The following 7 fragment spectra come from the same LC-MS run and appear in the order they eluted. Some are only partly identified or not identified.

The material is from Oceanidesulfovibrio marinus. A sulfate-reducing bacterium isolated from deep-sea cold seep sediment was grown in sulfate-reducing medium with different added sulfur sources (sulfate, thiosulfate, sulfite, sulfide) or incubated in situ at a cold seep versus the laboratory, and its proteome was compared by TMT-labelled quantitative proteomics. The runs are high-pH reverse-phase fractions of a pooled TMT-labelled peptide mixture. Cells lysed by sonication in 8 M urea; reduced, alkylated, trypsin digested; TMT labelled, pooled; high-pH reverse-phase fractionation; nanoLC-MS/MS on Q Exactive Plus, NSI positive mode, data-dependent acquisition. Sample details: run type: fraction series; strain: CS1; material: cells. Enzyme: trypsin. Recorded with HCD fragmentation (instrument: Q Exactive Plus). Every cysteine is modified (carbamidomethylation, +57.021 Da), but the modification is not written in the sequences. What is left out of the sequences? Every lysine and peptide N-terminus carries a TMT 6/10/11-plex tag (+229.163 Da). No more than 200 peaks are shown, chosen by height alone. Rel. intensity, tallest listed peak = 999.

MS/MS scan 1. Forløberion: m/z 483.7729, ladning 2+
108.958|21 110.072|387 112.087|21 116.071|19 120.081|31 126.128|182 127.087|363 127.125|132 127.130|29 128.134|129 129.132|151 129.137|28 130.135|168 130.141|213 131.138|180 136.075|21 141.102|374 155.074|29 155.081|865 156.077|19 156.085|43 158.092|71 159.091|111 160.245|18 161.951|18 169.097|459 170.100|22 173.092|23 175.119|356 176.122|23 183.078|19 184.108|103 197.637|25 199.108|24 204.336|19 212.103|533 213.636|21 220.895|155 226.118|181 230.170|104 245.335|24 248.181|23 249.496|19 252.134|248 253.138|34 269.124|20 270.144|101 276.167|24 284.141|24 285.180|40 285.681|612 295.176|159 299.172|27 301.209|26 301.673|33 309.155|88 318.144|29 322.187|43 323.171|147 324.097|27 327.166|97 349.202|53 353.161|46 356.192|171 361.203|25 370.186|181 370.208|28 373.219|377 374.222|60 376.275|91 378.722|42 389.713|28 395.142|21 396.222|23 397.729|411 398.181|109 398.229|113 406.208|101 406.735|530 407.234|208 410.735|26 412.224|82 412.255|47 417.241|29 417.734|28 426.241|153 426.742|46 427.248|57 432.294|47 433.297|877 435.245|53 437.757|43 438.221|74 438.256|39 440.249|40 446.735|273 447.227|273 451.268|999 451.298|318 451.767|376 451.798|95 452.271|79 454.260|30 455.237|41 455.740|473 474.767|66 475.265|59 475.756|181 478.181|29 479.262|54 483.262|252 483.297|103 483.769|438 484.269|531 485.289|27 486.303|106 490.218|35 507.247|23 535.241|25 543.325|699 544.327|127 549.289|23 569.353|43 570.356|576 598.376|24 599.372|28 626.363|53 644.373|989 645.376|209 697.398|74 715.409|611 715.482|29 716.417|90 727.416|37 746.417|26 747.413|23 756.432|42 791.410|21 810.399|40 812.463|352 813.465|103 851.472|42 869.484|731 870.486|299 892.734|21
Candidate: unknown

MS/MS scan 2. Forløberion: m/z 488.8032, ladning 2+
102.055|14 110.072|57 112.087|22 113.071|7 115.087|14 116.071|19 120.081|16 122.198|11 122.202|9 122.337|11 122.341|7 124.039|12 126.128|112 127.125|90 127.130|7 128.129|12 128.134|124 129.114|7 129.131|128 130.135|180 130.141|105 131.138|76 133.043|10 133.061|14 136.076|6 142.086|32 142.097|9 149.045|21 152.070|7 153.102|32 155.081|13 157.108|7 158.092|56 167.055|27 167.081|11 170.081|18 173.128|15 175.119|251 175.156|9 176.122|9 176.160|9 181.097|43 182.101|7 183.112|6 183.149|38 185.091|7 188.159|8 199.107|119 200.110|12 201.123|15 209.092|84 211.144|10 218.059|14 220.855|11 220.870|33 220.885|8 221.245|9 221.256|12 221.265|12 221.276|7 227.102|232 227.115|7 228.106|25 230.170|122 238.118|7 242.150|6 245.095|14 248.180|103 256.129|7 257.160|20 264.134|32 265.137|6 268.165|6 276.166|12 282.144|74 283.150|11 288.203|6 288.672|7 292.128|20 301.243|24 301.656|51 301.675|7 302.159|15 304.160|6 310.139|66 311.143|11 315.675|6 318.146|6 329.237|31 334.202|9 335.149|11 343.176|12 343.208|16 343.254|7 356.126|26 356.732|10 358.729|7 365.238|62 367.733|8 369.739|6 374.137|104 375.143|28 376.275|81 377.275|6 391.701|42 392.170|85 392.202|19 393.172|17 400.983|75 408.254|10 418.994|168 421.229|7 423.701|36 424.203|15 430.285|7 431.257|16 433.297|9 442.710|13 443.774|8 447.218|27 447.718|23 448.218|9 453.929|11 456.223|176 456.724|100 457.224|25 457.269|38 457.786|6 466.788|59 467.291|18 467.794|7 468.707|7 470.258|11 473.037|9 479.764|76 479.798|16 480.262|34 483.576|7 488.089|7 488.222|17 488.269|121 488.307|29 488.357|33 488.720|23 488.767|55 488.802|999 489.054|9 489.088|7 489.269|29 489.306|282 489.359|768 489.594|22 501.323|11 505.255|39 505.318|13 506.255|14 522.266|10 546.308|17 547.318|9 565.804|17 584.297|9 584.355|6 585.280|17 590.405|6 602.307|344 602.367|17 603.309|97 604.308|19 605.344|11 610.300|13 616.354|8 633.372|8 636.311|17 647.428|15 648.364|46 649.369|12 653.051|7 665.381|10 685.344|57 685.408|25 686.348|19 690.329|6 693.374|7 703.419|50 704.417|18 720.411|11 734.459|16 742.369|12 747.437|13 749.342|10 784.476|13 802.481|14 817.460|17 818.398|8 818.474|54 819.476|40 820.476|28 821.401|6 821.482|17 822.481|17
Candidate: VTATTVR
ID confidence: low, 50%
Fragment annotation: 112.09 = immonium R-17, 126.13 = reporter, 127.13 = reporter, 127.13 = reporter, 128.13 = reporter, 128.13 = reporter, 129.11 = immonium R, 129.13 = reporter, 130.14 = reporter, 130.14 = reporter, 131.14 = reporter, 157.11 = y1-18, 158.09 = y1-17, 175.12 = y1, 176.12 = y1 isotope, 230.17 = tag ion, 257.16 = y2-17, 301.24 = a1, 329.24 = b1, 430.29 = b2, 479.80 = p-18^2, 488.80 = p^2, 501.32 = b3, 547.32 = y5, 584.36 = b4-18, 602.37 = b4, 648.36 = y6, 649.37 = y6 isotope, 685.41 = b5-18, 703.42 = b5, 704.42 = b5 isotope, 784.48 = b6-18, 802.48 = b6

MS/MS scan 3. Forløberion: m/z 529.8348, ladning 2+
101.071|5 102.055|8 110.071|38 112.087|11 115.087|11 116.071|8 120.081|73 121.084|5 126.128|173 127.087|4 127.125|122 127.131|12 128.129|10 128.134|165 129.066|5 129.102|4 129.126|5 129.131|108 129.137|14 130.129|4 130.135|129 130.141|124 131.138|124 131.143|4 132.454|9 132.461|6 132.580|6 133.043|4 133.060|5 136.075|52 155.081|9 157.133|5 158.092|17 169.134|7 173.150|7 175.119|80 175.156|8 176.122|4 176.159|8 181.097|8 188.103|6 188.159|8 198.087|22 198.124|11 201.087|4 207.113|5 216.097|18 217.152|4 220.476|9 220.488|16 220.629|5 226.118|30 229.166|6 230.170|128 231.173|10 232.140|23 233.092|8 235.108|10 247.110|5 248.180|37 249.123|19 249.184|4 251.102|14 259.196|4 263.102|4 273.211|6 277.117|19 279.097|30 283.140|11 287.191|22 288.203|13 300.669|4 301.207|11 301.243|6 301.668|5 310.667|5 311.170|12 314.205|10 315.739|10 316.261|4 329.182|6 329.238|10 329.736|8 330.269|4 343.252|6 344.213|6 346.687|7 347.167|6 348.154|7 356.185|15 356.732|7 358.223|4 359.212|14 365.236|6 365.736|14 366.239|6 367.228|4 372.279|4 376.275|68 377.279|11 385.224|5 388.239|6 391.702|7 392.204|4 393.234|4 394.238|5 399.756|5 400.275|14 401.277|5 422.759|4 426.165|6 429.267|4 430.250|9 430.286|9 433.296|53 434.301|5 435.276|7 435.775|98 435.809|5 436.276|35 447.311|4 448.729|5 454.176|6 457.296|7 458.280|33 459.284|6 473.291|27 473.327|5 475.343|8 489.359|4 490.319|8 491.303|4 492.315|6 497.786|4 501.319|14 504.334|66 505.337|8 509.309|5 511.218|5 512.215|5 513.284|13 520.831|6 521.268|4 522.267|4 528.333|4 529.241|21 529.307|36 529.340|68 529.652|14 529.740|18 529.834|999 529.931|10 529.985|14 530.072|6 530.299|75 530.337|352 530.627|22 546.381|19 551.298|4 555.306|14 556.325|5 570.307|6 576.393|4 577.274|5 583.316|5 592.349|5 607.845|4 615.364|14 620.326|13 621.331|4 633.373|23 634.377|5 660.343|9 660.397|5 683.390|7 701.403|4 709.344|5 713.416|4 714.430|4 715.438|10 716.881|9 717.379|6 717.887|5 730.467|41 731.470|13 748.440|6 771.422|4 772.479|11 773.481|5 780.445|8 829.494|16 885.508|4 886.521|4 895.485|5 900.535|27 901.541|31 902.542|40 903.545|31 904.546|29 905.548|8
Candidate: no peptide assigned

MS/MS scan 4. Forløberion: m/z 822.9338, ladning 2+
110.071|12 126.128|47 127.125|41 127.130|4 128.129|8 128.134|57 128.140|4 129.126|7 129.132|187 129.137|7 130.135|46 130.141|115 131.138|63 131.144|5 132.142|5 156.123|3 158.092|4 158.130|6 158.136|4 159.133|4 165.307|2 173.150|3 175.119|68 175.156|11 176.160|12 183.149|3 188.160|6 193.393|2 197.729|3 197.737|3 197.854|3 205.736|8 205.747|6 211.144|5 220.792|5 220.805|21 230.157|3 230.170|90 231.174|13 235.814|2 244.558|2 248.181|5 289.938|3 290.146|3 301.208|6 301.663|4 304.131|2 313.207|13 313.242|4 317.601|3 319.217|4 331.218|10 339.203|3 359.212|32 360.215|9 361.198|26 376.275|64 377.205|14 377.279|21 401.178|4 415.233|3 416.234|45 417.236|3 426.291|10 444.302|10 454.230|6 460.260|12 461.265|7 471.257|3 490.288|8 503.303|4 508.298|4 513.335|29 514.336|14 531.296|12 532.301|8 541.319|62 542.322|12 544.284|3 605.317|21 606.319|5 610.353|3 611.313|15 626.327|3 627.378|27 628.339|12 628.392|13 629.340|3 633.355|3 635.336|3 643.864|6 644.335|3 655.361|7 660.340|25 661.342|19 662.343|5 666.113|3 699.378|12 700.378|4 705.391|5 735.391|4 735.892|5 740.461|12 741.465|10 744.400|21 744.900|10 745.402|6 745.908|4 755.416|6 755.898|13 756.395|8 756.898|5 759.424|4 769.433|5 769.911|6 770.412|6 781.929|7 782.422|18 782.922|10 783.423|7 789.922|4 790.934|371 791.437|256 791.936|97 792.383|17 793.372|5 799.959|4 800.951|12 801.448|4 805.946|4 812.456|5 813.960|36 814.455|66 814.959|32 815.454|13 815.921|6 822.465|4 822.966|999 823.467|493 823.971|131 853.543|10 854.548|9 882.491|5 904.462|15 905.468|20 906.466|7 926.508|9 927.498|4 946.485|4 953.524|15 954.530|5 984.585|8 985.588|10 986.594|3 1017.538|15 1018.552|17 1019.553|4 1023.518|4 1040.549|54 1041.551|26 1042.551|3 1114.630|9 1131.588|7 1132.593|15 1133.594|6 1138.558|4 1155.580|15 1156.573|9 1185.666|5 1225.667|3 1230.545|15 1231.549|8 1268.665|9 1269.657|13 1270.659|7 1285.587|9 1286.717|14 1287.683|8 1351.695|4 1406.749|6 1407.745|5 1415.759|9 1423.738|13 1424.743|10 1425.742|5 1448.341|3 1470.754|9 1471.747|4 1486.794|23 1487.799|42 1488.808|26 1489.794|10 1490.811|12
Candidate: not identified

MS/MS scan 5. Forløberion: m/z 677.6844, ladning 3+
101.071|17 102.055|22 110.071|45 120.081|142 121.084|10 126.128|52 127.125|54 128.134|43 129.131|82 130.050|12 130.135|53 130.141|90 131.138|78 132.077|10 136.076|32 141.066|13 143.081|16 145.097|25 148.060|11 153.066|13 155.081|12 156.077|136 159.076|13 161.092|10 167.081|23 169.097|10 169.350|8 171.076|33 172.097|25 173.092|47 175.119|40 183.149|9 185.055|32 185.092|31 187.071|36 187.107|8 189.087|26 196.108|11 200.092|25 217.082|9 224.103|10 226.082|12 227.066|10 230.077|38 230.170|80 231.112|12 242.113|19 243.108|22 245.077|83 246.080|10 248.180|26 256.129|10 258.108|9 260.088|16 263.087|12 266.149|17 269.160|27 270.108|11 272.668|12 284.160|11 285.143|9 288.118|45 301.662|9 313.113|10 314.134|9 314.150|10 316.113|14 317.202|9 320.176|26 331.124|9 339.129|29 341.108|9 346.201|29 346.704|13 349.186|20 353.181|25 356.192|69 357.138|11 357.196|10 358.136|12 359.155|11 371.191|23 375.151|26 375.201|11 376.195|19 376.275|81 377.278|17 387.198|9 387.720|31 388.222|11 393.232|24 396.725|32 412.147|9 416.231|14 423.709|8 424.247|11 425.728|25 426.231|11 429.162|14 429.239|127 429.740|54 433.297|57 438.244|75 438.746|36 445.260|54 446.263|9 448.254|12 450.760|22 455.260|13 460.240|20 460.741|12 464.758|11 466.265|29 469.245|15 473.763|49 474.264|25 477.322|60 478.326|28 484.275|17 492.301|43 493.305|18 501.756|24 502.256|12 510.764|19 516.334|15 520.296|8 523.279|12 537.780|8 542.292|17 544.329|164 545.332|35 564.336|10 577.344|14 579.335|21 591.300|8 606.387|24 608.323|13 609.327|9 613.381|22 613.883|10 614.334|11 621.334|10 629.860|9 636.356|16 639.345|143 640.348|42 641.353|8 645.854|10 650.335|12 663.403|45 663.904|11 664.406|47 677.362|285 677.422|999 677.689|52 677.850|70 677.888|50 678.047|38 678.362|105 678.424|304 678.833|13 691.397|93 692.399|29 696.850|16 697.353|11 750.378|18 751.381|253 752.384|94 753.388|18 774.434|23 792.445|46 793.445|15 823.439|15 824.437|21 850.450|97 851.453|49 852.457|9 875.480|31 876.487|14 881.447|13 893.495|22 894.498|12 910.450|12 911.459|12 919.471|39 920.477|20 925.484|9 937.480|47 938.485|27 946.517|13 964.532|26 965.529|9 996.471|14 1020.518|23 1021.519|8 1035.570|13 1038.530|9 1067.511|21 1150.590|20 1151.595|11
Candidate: not identified

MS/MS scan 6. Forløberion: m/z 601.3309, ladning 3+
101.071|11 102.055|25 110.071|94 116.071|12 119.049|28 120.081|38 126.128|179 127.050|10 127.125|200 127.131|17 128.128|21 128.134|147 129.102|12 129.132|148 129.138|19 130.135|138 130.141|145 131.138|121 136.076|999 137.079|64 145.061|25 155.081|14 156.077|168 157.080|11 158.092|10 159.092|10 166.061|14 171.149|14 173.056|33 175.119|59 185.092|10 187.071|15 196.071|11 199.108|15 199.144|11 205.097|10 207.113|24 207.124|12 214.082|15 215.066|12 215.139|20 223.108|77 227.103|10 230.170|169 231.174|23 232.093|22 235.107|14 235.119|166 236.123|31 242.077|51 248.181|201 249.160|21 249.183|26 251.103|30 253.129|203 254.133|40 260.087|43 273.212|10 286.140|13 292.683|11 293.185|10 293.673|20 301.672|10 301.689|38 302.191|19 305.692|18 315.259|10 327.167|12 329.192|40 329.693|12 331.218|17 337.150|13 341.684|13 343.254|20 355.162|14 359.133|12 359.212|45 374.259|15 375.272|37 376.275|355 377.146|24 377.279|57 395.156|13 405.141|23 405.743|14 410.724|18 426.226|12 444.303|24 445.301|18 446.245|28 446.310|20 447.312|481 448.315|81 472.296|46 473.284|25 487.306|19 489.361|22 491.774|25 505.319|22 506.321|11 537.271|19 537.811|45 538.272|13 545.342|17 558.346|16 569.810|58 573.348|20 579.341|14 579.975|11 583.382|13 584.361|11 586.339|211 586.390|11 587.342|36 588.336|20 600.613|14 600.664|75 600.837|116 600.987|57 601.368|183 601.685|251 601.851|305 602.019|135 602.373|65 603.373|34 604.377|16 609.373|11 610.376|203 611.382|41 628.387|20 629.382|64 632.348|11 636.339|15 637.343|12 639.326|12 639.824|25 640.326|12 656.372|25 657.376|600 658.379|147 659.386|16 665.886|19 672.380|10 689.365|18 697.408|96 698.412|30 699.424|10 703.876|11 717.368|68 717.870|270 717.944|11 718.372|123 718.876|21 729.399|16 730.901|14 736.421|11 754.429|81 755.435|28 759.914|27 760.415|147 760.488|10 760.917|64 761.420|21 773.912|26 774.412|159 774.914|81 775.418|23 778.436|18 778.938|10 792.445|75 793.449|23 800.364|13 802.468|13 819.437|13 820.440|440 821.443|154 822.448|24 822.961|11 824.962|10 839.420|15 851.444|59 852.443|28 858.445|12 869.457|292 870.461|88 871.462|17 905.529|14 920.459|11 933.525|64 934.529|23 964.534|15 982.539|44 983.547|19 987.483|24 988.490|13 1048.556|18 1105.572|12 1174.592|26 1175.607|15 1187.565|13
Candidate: ELNAYINGSYAK picked at isotope +1
ID confidence: fairly high, 90%
Fragment annotation: 102.06 = immonium E, 126.13 = reporter, 127.05 = internal GS-18, 127.13 = reporter, 127.13 = reporter, 128.13 = reporter, 128.13 = reporter, 129.13 = reporter, 129.14 = reporter, 130.14 = reporter, 130.14 = reporter, 131.14 = reporter, 136.08 = immonium Y, 137.08 = immonium Y isotope, 145.06 = internal GS, 207.11 = internal AY-28, 223.11 = internal SY-28, 230.17 = tag ion, 231.17 = tag ion isotope, 235.11 = internal AY, 251.10 = internal SY, 305.69 = y3^2, 331.22 = a1, 359.21 = b1, 376.28 = y1, 377.28 = y1 isotope, 426.23 = y6-17^2, 444.30 = a2, 447.31 = y2, 448.32 = y2 isotope, 472.30 = b2, 558.35 = a3, 586.34 = b3, 587.34 = b3 isotope, 610.38 = y3, 611.38 = y3 isotope, 629.38 = a4, 657.38 = b4, 658.38 = b4 isotope, 659.39 = b4 2nd isotope, 697.41 = y4, 698.41 = y4 isotope, 736.42 = y5-18, 754.43 = y5, 755.44 = y5 isotope, 792.45 = a5, 793.45 = a5 isotope, 820.44 = b5, 821.44 = b5 isotope, 822.45 = b5 2nd isotope, 851.44 = y6-17, 852.44 = y6-17 isotope, 905.53 = a6, 933.53 = b6, 934.53 = b6 isotope, 964.53 = y7-17, 1174.59 = b9-17

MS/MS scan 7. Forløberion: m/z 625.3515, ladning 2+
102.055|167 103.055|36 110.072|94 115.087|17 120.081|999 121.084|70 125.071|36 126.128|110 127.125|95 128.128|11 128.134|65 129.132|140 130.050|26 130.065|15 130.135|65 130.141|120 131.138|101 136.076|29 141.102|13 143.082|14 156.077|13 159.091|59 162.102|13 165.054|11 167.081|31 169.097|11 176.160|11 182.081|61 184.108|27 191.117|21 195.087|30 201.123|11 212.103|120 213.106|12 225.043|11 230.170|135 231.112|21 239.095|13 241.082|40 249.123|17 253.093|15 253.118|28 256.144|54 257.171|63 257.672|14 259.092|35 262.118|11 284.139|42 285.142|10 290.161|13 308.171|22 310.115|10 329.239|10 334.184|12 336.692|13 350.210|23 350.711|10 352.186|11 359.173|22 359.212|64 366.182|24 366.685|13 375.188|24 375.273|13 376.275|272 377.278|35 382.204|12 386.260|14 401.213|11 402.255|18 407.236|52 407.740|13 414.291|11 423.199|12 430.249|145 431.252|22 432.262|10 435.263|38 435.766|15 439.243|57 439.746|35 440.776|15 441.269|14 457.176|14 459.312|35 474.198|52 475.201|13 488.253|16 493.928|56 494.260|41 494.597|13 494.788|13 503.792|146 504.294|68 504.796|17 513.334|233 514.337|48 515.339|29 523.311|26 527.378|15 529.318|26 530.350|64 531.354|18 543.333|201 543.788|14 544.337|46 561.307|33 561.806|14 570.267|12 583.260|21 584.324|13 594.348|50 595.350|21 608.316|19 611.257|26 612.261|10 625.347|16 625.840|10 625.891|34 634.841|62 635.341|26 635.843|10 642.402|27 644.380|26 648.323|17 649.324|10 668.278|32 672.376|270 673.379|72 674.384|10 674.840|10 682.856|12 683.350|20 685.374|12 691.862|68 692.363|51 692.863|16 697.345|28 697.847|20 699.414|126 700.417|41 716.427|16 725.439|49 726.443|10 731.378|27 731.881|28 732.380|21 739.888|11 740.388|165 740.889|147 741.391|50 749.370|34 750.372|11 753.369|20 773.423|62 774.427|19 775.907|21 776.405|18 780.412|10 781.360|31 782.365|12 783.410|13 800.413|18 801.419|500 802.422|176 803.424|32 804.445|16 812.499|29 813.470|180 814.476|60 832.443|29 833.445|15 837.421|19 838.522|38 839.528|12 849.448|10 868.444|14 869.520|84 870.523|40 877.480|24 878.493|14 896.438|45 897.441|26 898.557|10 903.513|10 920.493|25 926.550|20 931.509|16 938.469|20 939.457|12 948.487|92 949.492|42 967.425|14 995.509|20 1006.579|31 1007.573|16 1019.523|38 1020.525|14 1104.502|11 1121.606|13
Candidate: no confident match
Part of the spectrum fits: EALEEFAPNFDHGLWHK (4+), giving 376.28 = y1, 430.25 = b2, 513.33 = y2, 543.33 = b3, 672.38 = b4, 699.41 = y3, 801.42 = b5, 812.50 = y4, 869.52 = y5, 948.49 = b6, 1006.58 = y6, 1019.52 = b7, 1121.61 = y7